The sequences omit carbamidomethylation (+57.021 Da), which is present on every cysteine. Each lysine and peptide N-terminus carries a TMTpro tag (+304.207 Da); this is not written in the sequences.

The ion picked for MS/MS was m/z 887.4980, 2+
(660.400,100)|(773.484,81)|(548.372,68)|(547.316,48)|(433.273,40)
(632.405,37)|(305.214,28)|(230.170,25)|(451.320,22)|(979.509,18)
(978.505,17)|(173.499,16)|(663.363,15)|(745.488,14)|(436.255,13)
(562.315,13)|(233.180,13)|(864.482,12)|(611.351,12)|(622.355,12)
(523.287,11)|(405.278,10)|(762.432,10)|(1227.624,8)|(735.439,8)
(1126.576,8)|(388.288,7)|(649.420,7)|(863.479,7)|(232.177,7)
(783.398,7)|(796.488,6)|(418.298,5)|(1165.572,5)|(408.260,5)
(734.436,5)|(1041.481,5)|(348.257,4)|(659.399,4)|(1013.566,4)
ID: QETVTDFTPK (99%)
Formula: C67[13C]14H130N14[15N]4O25 | Monoisotopic mass: 1772.9806 Da | Matched intensity: 42% | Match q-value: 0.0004 | Precursor neutral mass: 1772.981 Da | Residues whose order the peaks leave open: none
Fragment assignments:
(660.400,100) (unknown)|(773.484,81) (unknown)|(548.372,68) (y2)|(547.316,48) (y7-H2O++)|(433.273,40) (b1)
(632.405,37) (unknown)|(305.214,28) (cleaved tag)|(230.170,25) (unknown)|(451.320,22) (y1)|(979.509,18) (b6 isotope)
(978.505,17) (b6)|(173.499,16) (unknown)|(663.363,15) (b3)|(745.488,14) (unknown)|(436.255,13) (unknown)
(562.315,13) (b2)|(233.180,13) (unknown)|(864.482,12) (unknown)|(611.351,12) (unknown)|(622.355,12) (unknown)
(523.287,11) (unknown)|(405.278,10) (a1)|(762.432,10) (b4)|(1227.624,8) (unknown)|(735.439,8) (unknown)
(1126.576,8) (unknown)|(388.288,7) (unknown)|(649.420,7) (y3)|(863.479,7) (b5)|(232.177,7) (unknown)
(783.398,7) (unknown)|(796.488,6) (y4)|(418.298,5) (unknown)|(1165.572,5) (unknown)|(408.260,5) (unknown)
(734.436,5) (a4)|(1041.481,5) (unknown)|(348.257,4) (unknown)|(659.399,4) (unknown)|(1013.566,4) (unknown)
Probably mixed in: MSVIEEGDCK, charge 2, m/z 888.46; its peaks: 523.287 = b2; 611.351 = y2; 622.355 = b3; 735.439 = b4; 783.398 = y4; 864.482 = b5; 1041.481 = y6; 1165.572 = b8

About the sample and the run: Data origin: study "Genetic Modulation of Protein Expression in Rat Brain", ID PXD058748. This sample is of Rattus norvegicus origin. Sample conditions: material: whole brain. Digest: trypsin. Instrument used: Orbitrap Fusion. Fragmentation used: HCD.